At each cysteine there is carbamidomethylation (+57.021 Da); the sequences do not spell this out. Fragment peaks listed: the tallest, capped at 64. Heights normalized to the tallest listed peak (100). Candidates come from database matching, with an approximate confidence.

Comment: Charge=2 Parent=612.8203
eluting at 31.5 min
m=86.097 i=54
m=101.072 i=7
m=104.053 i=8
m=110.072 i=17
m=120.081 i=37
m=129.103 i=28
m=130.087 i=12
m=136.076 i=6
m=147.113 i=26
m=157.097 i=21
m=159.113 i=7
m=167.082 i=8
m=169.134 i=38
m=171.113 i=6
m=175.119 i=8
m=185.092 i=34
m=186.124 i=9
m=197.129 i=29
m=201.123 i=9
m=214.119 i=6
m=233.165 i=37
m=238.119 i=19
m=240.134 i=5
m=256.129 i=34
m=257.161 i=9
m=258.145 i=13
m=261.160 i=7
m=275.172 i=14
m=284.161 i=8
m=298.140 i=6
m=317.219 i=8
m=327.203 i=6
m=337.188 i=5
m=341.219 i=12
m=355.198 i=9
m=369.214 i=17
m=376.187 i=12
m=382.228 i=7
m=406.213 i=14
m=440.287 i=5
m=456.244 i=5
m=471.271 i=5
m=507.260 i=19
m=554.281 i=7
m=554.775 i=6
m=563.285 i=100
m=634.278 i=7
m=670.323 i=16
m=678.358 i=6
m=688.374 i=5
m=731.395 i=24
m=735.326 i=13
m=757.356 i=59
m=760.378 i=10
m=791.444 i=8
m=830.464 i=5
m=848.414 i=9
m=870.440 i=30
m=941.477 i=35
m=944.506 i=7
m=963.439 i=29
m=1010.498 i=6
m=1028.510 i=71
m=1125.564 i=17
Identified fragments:
* 563.29 = y10^2+
* 1028.51 = y9
* 757.36 = y6
* 86.10 = imm L/I
* 169.13 = a2
* 941.48 = y8
* 256.13 = internal-PSA
* 185.09 = internal-PS
* 870.44 = y7
* 197.13 = b2
* 129.10 = y1-18
* 147.11 = y1
* 157.10 = internal-PS-28
* 238.12 = internal-PSA-18
* 507.26 = y4
* 369.21 = internal-PSAL
* 1125.56 = y10
* 670.32 = y5
* 406.21 = y3
* 275.17 = y2
* 258.15 = y2-17
* 130.09 = y1-17
* 355.20 = b4
* 201.12 = internal-LS
* 257.16 = y2-18
* 284.16 = b3
* 167.08 = internal-PS-18
* 104.05 = imm M
* 101.07 = imm Q
* 554.28 = y10-18^2+
* 327.20 = a4
* 554.78 = y10-17^2+
* 1010.50 = y9-18
* 136.08 = imm Y
* 337.19 = b4-18
* 456.24 = internal-PSALS
Candidate: VPSALSYTMQK
Estimated probability: 0.99
Alternatives: none
PTMs: none; Molecular formula: C54H89N13O17S; Monoisotopic mass: 1223.6220 Da; Error: +3.3 ppm; Cleavages seen: 10 of 10; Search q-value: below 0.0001; Source protein: LysR family transcriptional regulator (GPY51_09135, A0A6L9JIG1); Location: 34-44; Protein's organism: Photorhabdus laumondii; Measured neutral mass: 1223.626 Da
Probably mixed in: FIDLTSNEER, 2+, precursor 612.30. Ions: y1 175.12, b2 261.16, b3 376.19, y5 634.28, y6 735.33, y7 848.41, y8 963.44

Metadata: Species sampled: Photorhabdus laumondii. The protease here was trypsin. Instrument used: Q Exactive.